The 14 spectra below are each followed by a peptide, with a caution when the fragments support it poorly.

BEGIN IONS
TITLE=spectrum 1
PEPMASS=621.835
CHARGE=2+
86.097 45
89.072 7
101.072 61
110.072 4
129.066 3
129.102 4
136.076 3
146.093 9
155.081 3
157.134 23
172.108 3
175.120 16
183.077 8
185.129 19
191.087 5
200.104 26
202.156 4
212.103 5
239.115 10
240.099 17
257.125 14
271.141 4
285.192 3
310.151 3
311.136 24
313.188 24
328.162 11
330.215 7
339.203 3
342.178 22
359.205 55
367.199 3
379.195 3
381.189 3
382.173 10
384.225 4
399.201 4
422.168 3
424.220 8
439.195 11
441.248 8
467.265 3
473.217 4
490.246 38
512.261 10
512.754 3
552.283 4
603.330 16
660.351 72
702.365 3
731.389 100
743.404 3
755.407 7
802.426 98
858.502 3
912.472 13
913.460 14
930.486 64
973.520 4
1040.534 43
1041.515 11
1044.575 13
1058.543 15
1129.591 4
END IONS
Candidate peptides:
1) LAQQAAGLMPSR, probability 99%
Modified residues: none | Molecular formula: C52H91N17O16S | Monoisotopic mass: 1241.6550 Da | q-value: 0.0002 | Neutral mass: 1241.655 Da | Stretches of unproven order: P10-S11
Assignments: y1 175.120; y3 359.205; y4 490.246; y5 603.330; y6 660.351; y7 731.389; y8 802.426; y9 930.486; y10 1058.543; y11 1129.591; b2 185.129; b3 313.188; b4 441.248; y3-NH3 342.178; y4-NH3 473.217; y9-H2O 912.472; y9-NH3 913.460; y10-H2O 1040.534; y10-NH3 1041.515; b4-NH3 424.220; a2 157.134; a3 285.192; internal AG 129.066; internal AQ-CO 172.108; internal AQ 200.104; internal QQ 257.125; internal QAA 271.141; internal AQQ 328.162; internal AQQA 399.201; Imm-L/I 86.097; Imm-Q 101.072

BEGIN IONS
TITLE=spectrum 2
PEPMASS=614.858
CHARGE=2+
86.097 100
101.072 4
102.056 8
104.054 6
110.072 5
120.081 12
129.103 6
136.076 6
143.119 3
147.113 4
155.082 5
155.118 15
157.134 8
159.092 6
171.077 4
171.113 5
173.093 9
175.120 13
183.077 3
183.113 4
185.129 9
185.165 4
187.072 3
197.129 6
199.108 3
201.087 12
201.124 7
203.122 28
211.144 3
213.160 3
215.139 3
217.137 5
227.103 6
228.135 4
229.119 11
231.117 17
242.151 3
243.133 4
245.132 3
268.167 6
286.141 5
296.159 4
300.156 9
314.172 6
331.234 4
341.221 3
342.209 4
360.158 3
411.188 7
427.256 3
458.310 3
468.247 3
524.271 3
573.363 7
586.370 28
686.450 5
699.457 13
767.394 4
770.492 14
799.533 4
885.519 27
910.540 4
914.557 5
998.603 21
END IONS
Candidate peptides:
1) VMIDALGAVIAR, probability 99%
Modified residues: none | Molecular formula: C54H97N15O15S | Monoisotopic mass: 1227.7009 Da | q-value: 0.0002 | Neutral mass: 1227.701 Da | Stretches of unproven order: V1-M2, G7-A8, V9-A11
Assignments: y1 175.120; y4 458.310; y6 586.370; y7 699.457; y8 770.492; y9 885.519; y10 998.603; b2 231.117; a2 203.122; internal LG-CO 143.119; internal AL-CO 157.134; internal LG 171.113; internal AL 185.129; internal VI-CO 185.165; internal DA 187.072; internal ID-CO 201.124; internal VI 213.160; internal MI-CO 217.137; internal GAV 228.135; internal ID 229.119; internal ALG 242.151; internal MI 245.132; internal IDA 300.156; internal LGAV 341.221; internal MID 360.158; Imm-L/I 86.097; Imm-M 104.054

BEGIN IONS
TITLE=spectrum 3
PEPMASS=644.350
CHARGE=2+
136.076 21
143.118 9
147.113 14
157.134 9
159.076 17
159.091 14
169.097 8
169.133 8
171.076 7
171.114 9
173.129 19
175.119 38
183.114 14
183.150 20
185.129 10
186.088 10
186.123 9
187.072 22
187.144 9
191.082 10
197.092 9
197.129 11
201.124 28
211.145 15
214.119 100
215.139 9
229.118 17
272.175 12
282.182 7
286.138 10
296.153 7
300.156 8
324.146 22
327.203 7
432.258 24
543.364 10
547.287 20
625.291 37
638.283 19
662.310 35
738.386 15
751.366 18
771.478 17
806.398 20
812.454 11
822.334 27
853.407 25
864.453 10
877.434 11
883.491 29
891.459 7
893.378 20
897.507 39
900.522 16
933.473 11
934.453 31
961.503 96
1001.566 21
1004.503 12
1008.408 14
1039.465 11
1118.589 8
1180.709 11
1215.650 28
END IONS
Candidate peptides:
1) VNIPLLSAAM[Oxidation]DK, probability 99%
Modified residues: oxidation on M10 | Molecular formula: C56H98N14O18S | Monoisotopic mass: 1286.6904 Da | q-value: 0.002 | Neutral mass: 1286.685 Da | Stretches of unproven order: V1-N2, S7-D11
Assignments: y1 147.113; y6 638.283; y7 751.366; y8 864.453; y9 961.503; b2 214.119; b3 327.203; y9-CH4SO 897.507; b2-NH3 197.092; a2 186.123

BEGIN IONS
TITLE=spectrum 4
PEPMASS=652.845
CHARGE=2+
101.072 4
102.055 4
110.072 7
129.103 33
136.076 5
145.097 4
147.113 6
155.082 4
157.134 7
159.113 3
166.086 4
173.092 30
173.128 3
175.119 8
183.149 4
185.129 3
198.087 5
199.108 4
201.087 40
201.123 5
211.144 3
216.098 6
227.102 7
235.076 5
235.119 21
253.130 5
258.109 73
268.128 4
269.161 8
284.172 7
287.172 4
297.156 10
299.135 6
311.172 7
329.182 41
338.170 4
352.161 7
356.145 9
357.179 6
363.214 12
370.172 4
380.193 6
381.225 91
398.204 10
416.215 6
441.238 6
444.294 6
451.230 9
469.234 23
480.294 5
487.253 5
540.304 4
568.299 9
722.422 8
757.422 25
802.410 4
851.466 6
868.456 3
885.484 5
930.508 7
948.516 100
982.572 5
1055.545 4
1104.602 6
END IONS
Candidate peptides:
1) AEGVPEELVPHK, probability 99%
Modified residues: none | Molecular formula: C58H93N15O19 | Monoisotopic mass: 1303.6772 Da | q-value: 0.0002 | Neutral mass: 1303.675 Da | Stretches of unproven order: A1-E2, E7-L8
Assignments: y1 147.113; y2 284.172; y3 381.225; y4 480.294; y6 722.422; y7 851.466; y8 948.516; y10 1104.602; b2 201.087; b3 258.109; b4 357.179; y1-H2O 129.103; y3-H2O 363.214; y8-H2O 930.508; a2 173.092; a4 329.182; internal PE-CO 199.108; internal PE 227.102; internal PH 235.119; internal PEE 356.145; internal PEELV 568.299; Imm-E 102.055; Imm-H 110.072

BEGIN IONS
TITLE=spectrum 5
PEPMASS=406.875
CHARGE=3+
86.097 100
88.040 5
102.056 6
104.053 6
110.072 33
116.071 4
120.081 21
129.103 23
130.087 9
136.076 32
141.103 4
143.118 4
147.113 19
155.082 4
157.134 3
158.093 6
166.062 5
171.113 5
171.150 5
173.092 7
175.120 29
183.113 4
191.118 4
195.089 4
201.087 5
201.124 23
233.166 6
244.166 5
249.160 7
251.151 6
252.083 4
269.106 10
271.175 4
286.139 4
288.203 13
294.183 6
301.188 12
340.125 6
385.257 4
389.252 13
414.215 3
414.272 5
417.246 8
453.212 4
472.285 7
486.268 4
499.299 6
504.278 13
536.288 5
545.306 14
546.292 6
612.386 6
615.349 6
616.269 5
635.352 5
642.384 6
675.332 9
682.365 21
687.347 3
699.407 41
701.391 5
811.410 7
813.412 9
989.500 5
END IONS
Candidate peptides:
1) YLHSDVDTLR, probability 99%
Modified residues: none | Molecular formula: C53H83N15O18 | Monoisotopic mass: 1217.6041 Da | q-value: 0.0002 | Neutral mass: 1217.603 Da | Stretches of unproven order: Y1-H3, S4-D5
Assignments: y1 175.120; y2 288.203; y3 389.252; y4 504.278; b3 414.215; b5 616.269; y1-NH3 158.093; y2-NH3 271.175; y4-H2O 486.268; a2 249.160; internal HSD 340.125; internal LHSD 453.212; Imm-L/I 86.097; Imm-D 88.040; Imm-H 110.072; Imm-Y 136.076

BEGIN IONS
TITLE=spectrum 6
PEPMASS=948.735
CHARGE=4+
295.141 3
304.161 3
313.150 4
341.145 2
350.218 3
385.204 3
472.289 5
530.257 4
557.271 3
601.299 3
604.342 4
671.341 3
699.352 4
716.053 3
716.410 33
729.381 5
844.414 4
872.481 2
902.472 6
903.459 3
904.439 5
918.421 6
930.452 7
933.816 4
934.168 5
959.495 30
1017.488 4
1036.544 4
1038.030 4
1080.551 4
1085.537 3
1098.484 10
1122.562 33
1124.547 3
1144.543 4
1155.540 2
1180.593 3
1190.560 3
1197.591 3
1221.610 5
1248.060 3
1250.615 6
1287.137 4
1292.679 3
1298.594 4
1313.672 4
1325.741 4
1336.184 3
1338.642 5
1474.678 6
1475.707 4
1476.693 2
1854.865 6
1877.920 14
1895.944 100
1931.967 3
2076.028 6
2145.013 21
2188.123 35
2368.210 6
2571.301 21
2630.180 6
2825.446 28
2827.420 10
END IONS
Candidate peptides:
1) IVTFAAGYHGTTYVAQHLSGLPTNAVYGGEPFPVTR, probability 90%
Modified residues: none | Molecular formula: C175H259N45O50 | Monoisotopic mass: 3790.9107 Da | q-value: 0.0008 | Neutral mass: 3790.911 Da | Stretches of unproven order: I1-G20, P22-N24, G29-E30, P31-F32, P33-R36
Assignments: y4 472.289; y6 716.410; y8 902.472; y9 959.495; y10 1122.562; y11 1221.610; y12 1292.679; b20++ 1038.030; b21 2188.123; b25 2571.301; b12-H2O++ 601.299; b23-H2O 2368.210; internal PTN-H2O 295.141; internal PTN 313.150; internal GGEP 341.145

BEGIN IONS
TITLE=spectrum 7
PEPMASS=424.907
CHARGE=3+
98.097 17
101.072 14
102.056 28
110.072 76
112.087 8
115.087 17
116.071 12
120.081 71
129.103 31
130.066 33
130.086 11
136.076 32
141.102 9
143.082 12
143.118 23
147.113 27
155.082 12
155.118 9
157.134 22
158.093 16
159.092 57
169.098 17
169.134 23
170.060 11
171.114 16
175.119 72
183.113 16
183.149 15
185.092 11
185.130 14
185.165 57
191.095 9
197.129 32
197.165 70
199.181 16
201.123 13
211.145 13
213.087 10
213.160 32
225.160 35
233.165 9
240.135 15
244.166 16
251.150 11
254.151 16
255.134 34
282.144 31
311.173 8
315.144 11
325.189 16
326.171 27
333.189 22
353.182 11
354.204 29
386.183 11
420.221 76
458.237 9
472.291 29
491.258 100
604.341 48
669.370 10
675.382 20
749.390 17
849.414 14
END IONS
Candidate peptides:
1) VLAAGWALASGTR, probability 99%
Modified residues: none | Molecular formula: C57H93N17O16 | Monoisotopic mass: 1271.6986 Da | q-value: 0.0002 | Neutral mass: 1271.699 Da | Stretches of unproven order: V1-L2, A3-W6, G11-T12
Assignments: y1 175.119; y3 333.189; y4 420.221; y5 491.258; y6 604.341; y7 675.382; b2 213.160; b7 669.370; y1-NH3 158.093; a2 185.165; internal AGW 315.144; internal AAGW 386.183; Imm-R-NH3 112.087; Imm-W 159.092

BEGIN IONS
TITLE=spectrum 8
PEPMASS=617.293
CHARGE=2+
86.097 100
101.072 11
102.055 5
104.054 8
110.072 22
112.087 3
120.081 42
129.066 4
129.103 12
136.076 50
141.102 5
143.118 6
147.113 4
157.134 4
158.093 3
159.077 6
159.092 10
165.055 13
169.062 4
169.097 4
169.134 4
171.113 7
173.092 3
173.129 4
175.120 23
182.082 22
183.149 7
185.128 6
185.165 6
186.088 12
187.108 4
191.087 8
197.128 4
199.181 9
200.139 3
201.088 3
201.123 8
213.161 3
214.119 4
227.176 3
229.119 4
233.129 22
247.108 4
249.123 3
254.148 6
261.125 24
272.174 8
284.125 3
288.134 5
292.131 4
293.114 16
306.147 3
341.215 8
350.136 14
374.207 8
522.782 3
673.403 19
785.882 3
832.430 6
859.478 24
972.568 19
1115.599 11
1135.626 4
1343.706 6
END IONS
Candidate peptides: unassigned
Neutral mass: 1232.571 Da

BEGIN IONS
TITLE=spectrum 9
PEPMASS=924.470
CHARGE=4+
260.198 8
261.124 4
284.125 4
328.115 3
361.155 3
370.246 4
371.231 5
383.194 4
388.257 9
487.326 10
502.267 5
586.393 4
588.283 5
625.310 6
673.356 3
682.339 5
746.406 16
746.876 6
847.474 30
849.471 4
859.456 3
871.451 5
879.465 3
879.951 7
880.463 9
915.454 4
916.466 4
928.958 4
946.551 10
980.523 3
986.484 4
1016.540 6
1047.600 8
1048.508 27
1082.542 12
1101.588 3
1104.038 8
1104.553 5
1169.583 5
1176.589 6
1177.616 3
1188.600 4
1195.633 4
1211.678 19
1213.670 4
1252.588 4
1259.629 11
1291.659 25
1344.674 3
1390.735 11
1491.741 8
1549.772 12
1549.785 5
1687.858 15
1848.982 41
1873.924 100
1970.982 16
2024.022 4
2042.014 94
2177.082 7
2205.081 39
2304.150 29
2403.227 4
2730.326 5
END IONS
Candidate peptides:
1) KLGHQDSVVHQDFPVADPAYVVDETVTC[Carbamidomethyl]VVQIK at M+1, probability 90%
Modified residues: carbamidomethylation on C28 | Molecular formula: C164H257N43O52S | Monoisotopic mass: 3692.8508 Da | Neutral mass: 3693.851 Da (M+1 peak) | Stretches of unproven order: K1-H10, Q11-D12, P14-V15, T27-C28, I32-K33
Assignments: y2 260.198; y3 388.257; y4 487.326; y5 586.393; y7 847.474; y8 946.551; y9 1047.600; y11 1291.659; y12 1390.735; b10 1101.588; b12 1344.674; b13 1491.741; b15 1687.858; b16++ 879.951; b17 1873.924; b17+++ 625.310; b18 1970.982; b19 2042.014; b20 2205.081; b21 2304.150; b22 2403.227; b23++ 1259.629; y3-H2O 370.246; y3-NH3 371.231; b17-NH3++ 928.958; b19-H2O 2024.022; a20 2177.082; internal ADP 284.125; internal VTC[Carbamidomethyl] 361.155; internal PVAD 383.194

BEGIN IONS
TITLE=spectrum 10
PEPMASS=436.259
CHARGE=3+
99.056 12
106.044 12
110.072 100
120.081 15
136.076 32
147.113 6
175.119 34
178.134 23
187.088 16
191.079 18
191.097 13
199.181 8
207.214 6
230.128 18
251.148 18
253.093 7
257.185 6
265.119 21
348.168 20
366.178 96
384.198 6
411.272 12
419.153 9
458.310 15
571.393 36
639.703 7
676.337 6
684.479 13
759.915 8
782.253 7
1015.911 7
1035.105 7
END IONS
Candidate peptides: not identified
Neutral mass: 1305.755 Da

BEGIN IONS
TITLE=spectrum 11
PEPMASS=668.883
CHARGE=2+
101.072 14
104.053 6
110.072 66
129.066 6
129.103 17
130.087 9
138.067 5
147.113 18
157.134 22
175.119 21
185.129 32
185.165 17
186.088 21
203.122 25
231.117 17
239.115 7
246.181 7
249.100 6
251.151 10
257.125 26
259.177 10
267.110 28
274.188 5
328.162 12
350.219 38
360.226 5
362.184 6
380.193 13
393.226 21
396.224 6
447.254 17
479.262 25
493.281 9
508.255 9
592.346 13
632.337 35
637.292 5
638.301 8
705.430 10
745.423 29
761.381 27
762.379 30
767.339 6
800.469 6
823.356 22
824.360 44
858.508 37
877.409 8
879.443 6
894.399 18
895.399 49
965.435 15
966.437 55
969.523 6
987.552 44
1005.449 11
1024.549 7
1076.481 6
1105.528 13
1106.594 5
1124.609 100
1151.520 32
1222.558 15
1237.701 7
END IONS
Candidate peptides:
1) HLTVLEGLEAVR, probability 25%
2) HERLIAAVRDR at M+1, probability 10%
Neutral mass: 1335.751 Da
Assignments for the first candidate: y1 175.119; y2 274.188; y9++ 493.281; b2 251.151; Imm-H 110.072

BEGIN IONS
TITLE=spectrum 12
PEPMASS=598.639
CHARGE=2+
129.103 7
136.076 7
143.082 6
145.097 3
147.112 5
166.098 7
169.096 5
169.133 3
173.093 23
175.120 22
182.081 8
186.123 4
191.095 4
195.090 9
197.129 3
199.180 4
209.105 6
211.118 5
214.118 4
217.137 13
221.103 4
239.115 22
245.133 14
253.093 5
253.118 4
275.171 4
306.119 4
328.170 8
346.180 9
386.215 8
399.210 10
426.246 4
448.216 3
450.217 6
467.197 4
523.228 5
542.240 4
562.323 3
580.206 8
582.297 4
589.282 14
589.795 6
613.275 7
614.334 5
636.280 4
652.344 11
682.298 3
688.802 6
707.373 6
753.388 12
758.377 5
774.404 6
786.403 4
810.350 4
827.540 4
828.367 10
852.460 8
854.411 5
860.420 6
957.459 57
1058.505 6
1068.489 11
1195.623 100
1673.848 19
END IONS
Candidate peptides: unassigned
Neutral mass: 1195.263 Da

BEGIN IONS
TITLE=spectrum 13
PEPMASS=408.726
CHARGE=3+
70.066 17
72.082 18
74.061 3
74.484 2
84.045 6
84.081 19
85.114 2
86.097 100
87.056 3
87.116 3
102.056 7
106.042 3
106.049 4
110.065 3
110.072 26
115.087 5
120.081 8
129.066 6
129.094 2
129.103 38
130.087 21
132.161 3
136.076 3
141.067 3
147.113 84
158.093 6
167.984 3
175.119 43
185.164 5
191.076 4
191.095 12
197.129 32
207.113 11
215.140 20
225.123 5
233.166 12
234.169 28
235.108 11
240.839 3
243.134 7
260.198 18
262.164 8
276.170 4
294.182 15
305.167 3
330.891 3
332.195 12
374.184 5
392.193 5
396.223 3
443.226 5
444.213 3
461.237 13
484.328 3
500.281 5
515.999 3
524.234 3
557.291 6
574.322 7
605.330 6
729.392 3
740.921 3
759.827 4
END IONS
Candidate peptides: no reliable match
Neutral mass: 1223.156 Da

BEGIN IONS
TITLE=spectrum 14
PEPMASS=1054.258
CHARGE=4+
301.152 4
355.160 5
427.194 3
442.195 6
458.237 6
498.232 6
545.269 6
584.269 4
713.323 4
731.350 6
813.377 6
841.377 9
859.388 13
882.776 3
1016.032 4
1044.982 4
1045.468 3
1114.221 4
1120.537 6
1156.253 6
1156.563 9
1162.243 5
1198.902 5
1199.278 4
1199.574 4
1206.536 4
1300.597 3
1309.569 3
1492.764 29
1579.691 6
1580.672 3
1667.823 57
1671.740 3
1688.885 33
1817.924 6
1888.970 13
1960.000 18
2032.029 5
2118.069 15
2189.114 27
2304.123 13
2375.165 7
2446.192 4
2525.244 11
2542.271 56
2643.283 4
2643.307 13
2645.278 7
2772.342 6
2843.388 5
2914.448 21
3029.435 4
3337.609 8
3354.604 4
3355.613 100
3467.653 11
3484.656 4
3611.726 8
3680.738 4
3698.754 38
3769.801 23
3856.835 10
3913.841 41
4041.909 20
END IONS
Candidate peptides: no confident match
Neutral mass: 4213.003 Da

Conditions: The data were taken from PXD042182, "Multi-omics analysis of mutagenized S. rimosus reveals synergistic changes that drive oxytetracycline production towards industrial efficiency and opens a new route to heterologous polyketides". The material is from Streptomyces rimosus subsp. rimosus. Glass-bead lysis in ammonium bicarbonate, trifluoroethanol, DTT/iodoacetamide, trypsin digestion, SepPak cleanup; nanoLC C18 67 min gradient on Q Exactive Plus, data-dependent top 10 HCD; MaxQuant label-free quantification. Peptides were produced with trypsin as the protease. Fragment m/z values are singly charged equivalents where a charge could be assigned, and as recorded otherwise.